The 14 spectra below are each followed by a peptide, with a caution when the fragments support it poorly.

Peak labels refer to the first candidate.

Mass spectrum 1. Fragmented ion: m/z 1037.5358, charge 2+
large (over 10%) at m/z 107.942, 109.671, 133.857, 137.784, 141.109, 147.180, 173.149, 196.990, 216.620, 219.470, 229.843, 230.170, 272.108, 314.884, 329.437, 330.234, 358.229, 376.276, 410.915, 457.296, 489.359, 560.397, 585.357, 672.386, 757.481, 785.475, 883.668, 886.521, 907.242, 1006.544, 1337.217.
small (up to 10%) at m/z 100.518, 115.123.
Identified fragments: no ion series assigned
Likeliest peptide: not identified

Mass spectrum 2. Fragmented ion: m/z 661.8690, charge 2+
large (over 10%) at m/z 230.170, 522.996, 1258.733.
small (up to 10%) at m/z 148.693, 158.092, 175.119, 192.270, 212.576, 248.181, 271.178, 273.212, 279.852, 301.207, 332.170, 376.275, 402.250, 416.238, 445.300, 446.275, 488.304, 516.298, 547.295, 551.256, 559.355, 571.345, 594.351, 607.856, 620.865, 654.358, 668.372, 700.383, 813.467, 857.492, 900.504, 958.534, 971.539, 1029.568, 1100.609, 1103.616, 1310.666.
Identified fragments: 175.119 = y1 | 446.275 = y4 | 559.355 = y5 | 301.207 = b1 | 402.250 = b2 | 516.298 = b3 | 158.092 = y1-NH3 | 271.178 = y2-NH3 | 958.534 = y9-CH4SO | 700.383 = b5-CH4SO | 813.467 = b6-CH4SO | 900.504 = b7-CH4SO | 971.539 = b8-CH4SO | 273.212 = a1 | 488.304 = a3 | 230.170 = cleaved tag
Likeliest peptide: [+229.1629]-ATNM[+15.9949]TISAIR, highly likely, 90%
Mods: a TMT 6/10/11-plex tag on the N-terminus and oxidation on M4
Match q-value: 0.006
Taxon: Canis lupus

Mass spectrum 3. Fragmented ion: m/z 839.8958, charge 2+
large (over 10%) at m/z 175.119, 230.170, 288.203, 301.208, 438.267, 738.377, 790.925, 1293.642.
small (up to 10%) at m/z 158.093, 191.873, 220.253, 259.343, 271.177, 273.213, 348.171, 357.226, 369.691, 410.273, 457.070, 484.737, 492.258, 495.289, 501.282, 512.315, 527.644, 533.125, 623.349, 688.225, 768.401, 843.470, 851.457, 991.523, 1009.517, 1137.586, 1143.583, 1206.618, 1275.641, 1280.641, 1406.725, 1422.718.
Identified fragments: no ion series assigned
Likeliest peptide: no confident match

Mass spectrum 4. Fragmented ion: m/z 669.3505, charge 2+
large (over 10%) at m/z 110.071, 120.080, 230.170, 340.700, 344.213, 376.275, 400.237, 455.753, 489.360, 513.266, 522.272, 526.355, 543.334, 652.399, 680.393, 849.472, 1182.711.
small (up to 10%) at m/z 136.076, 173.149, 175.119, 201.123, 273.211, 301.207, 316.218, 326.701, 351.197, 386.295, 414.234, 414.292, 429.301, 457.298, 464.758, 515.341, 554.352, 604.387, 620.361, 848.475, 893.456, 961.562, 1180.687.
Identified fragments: no ion series assigned
Likeliest peptide: no confident match

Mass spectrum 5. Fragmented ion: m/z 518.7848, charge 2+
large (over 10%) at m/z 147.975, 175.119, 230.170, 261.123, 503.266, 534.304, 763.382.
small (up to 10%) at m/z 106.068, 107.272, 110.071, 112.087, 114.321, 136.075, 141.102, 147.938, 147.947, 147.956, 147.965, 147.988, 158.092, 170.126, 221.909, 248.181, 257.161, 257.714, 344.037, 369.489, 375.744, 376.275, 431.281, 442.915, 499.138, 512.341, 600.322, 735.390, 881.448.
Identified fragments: 175.119 = y1 | 534.304 = y4 | 503.266 = b3 | 600.322 = b4 | 763.382 = b5 | 158.092 = y1-NH3 | 257.161 = y2-NH3 | 735.390 = a5 | 261.123 = int. PY | 112.087 = imm(R-NH3) | 136.075 = imm(Y) | 230.170 = cleaved tag
Likeliest peptide: [+229.1629]-TGDPYVR, about even, 55%

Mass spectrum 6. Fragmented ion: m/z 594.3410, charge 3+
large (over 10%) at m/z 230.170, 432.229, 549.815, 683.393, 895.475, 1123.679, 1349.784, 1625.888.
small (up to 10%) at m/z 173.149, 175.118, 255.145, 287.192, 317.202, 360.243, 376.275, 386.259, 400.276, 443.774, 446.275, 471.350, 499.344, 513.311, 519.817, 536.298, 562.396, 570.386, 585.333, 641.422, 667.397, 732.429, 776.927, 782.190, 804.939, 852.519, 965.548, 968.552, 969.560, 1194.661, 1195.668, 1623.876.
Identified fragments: 376.275 = y1 | 683.393 = y4 | 895.475 = y6 | 1349.784 = y8 | 317.202 = b1 | 432.229 = b2 | 443.774 = b4++ | 549.815 = b6++ | 667.397 = int. DPK[+229.1629]P | 230.170 = cleaved tag
Likeliest peptide: [+229.1629]-SDPK[+229.1629]PDGSYK[+229.1629], more likely than not, 65%

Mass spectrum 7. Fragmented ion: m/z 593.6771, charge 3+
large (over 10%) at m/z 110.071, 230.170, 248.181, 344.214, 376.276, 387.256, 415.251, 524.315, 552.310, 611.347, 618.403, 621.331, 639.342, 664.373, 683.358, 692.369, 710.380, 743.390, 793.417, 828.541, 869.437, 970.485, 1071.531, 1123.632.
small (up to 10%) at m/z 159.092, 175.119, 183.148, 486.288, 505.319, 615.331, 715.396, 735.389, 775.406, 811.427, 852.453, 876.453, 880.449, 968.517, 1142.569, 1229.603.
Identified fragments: 376.276 = y1 | 505.319 = y2 | 618.403 = y3 | 828.541 = y5 | 486.288 = b2 | 615.331 = b3 | 743.390 = b4 | 880.449 = b5 | 715.396 = a4 | 852.453 = a5 | 110.071 = imm(H) | 230.170 = cleaved tag
Likeliest peptide: [+229.1629]-QQEQHAPILEK[+229.1629], highly likely, 95%
Mods: a TMT 6/10/11-plex tag on the N-terminus and a TMT 6/10/11-plex tag on K11
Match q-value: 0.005

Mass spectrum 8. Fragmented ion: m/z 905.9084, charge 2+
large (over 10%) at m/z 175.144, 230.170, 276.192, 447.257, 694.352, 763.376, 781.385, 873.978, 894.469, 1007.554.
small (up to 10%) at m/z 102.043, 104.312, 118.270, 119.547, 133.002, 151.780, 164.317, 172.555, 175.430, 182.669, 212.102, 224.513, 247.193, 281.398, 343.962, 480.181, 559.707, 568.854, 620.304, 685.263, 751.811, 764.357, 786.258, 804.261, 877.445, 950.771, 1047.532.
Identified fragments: no ion series assigned
Likeliest peptide: no peptide assigned

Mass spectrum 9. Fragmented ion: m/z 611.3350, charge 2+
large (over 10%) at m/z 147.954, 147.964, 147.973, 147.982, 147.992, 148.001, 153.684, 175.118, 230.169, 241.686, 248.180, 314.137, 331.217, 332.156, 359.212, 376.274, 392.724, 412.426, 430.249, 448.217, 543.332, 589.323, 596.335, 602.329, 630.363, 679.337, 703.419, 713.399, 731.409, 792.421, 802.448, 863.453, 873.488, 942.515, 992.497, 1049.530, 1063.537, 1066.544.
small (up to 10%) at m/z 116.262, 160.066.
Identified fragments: 175.118 = y1 | 679.337 = y7 | 792.421 = y8 | 863.453 = y9 | 359.212 = b1 | 430.249 = b2 | 543.332 = b3 | 630.363 = b4 | 731.409 = b5 | 802.448 = b6 | 873.488 = b7 | 332.156 = y3-NH3 | 713.399 = b5-H2O | 942.515 = b8-H2O | 331.217 = a1 | 703.419 = a5 | 602.329 = parent-H2O++ | 230.169 = cleaved tag
Likeliest peptide: [+229.1629]-EALSTAASSR, almost certain, 99%
Mods: a TMT 6/10/11-plex tag on the N-terminus
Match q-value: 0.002
Taxon: Canis lupus

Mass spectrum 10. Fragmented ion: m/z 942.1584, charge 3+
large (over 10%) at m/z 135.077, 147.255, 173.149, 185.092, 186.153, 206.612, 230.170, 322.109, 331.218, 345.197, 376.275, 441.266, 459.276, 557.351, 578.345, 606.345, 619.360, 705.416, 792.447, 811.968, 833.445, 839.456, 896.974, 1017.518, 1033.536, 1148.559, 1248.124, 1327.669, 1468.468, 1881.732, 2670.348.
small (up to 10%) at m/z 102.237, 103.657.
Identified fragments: 376.275 = y1 | 619.360 = y3 | 1033.536 = y7 | 1148.559 = y8 | 331.218 = b1 | 459.276 = b2 | 606.345 = b3 | 705.416 = b4 | 792.447 = b5 | 441.266 = b2-H2O | 578.345 = a3 | 185.092 = int. SP | 230.170 = cleaved tag
Likeliest peptide: [+229.1629]-TQFVSPWK[+229.1629]EDDGLEDNEK[+229.1629], almost certain, 99%
Mods: a TMT 6/10/11-plex tag on the N-terminus, a TMT 6/10/11-plex tag on K8 and a TMT 6/10/11-plex tag on K18
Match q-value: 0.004
Taxon: Canis lupus

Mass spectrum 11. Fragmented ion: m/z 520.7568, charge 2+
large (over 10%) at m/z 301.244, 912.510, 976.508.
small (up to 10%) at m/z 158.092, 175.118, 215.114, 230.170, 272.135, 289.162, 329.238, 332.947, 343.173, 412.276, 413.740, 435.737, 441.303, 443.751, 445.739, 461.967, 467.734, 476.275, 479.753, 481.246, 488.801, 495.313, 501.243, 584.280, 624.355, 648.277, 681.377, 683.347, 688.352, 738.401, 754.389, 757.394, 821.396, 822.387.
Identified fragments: 175.118 = y1 | 289.162 = y3 | 329.238 = b1 | 476.275 = b2 | 158.092 = y1-NH3 | 215.114 = y2-NH3 | 272.135 = y3-NH3 | 501.243 = y5-CH4SO | 648.277 = y6-CH4SO | 412.276 = b2-CH4SO | 688.352 = b4-CH4SO | 301.244 = a1 | 230.170 = cleaved tag
Likeliest peptide: [+229.1629]-VM[+15.9949]M[+15.9949]EGGR, about even, 55%

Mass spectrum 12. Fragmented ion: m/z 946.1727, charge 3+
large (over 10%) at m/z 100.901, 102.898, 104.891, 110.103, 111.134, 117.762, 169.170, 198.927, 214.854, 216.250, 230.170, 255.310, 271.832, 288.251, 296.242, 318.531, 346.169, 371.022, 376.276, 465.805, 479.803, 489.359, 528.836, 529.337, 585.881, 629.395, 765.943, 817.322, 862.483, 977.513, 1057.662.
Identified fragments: no ion series assigned
Likeliest peptide: no peptide assigned

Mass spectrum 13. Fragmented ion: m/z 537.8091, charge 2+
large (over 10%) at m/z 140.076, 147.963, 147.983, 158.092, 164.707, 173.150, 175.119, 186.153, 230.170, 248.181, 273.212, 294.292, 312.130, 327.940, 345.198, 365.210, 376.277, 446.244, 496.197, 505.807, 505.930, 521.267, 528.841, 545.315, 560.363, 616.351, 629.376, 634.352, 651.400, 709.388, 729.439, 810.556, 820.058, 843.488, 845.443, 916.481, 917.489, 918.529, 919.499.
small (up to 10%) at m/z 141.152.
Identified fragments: 175.119 = y1 | 629.376 = y6 | 446.244 = b2 | 545.315 = b3 | 616.351 = b4 | 729.439 = b5 | 843.488 = b6 | 158.092 = y1-NH3 | 230.170 = cleaved tag
Likeliest peptide: [+229.1629]-SEVALNGR, more likely than not, 80%

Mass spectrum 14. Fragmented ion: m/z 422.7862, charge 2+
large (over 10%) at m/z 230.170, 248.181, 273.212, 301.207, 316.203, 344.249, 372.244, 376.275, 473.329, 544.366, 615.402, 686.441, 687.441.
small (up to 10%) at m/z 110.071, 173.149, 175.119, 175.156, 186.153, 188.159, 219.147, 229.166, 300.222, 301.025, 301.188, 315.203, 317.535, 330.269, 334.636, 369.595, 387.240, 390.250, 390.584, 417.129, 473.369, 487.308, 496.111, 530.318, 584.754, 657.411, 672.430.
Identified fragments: no ion series assigned
Likeliest peptide: not identified

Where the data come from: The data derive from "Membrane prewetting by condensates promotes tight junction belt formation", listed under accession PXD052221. Species of origin: Canis lupus familiaris. Proteins were cut into peptides with trypsin. The spectra were recorded on Orbitrap Fusion Lumos.